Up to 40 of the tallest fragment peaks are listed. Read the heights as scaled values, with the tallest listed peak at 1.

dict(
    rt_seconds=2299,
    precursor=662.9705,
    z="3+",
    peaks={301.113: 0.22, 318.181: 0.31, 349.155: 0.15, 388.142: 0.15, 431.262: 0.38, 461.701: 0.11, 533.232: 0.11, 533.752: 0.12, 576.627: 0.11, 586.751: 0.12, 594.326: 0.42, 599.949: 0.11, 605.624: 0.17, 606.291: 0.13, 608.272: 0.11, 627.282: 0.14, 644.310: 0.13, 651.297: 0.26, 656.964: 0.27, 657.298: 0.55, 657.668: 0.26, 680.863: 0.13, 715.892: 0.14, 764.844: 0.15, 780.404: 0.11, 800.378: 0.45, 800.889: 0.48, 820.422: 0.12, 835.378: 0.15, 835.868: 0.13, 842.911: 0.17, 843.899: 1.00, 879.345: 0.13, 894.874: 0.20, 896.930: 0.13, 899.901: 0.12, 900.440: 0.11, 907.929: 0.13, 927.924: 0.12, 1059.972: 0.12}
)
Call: DGESPHIGENGNWYIGNK
Match confidence: fairly high
Alternative assignments: n/a
Modified residues: none
Elemental formula: C86H123N25O30
Monoisotopic mass: 1985.8868 Da
Precursor error: +1.5 ppm
Intensity explained: 33%
Backbone bonds with an ion: 6 of 17
From protein: Collagen-like protein (FSA04_21880, A0A5C6KVP9)
Location: 126-143
Organism: Phocaeicola dorei
Neutral mass: 1985.890 Da
Order not shown by the fragments: D1-G2, E3-E9, N10-N12, G16-K18
What each peak is:
  301.113 int GEN
  318.181 y3+
  431.262 y4+
  461.701 b9++
  594.326 y5+
  605.624 y16+++
  656.964 precursor-H2O+++
  657.298 precursor-NH3+++
  780.404 y6+
  907.929 y16++
  927.924 y17-NH3++

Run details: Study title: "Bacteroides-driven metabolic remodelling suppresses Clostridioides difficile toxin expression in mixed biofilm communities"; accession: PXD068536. Organism: Phocaeicola dorei CL02T00C15. Conditions of this sample: strain: CL02T00C15; medium: SAB+ broth. Protein digestion was performed with trypsin. Recorded on timsTOF Pro.